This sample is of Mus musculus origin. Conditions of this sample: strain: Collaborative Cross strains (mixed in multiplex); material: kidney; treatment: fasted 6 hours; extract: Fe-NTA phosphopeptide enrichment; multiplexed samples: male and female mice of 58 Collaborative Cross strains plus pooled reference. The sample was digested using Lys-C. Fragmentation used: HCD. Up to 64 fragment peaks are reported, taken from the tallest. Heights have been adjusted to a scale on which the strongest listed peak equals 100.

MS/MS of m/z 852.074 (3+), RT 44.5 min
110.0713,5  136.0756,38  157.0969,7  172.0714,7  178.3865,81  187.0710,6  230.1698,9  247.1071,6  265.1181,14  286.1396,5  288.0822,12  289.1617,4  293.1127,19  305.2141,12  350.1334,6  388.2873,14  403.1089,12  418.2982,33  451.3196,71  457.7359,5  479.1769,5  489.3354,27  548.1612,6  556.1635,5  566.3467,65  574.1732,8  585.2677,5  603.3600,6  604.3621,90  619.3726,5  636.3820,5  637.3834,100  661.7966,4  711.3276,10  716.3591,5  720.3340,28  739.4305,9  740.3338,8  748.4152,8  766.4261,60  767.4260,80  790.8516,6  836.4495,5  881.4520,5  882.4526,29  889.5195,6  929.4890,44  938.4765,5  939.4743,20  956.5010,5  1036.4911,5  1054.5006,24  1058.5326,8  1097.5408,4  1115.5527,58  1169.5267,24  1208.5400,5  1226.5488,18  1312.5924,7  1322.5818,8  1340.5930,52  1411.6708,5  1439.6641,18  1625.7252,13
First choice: [+304.2071]-LADYN[+0.9840]GDDGNVGEYEADK[+304.2071], probability 99%
Modifications: a TMTpro tag on the N-terminus, deamidation on N5 and a TMTpro tag on K18
Monoisotopic mass: 2553.2004 Da
Intensity explained: 81%
From protein: Protein GOLM2 (Golm2, Q6P2L7)
Location: 375-392
Taxon: Mus musculus
Measured neutral mass: 2553.200 Da
Explained peaks:
136.0756 immonium Y
157.0969 int. VG
172.0714 int. GN
187.0710 int. AD
265.1181 int. EY-CO
286.1396 int. VGE
288.0822 int. N[+0.9840]GD
293.1127 int. EY
305.2141 cleaved tag
350.1334 int. ADY
403.1089 int. N[+0.9840]GDD
418.2982 b1
451.3196 y1
479.1769 int. GEYE
489.3354 b2
566.3467 y2
604.3621 b3
619.3726 y3-H2O
637.3834 y3
739.4305 a4
748.4152 y4-H2O
766.4261 y4
767.4260 b4
882.4526 b5
929.4890 y5
939.4743 b6
1036.4911 b7-H2O
1054.5006 b7
1058.5326 y6
1097.5408 y7-H2O
1115.5527 y7
1169.5267 b8
1208.5400 b9-H2O
1226.5488 b9
1312.5924 a10
1322.5818 b10-H2O
1340.5930 b10
1411.6708 a11
1439.6641 b11
1625.7252 b13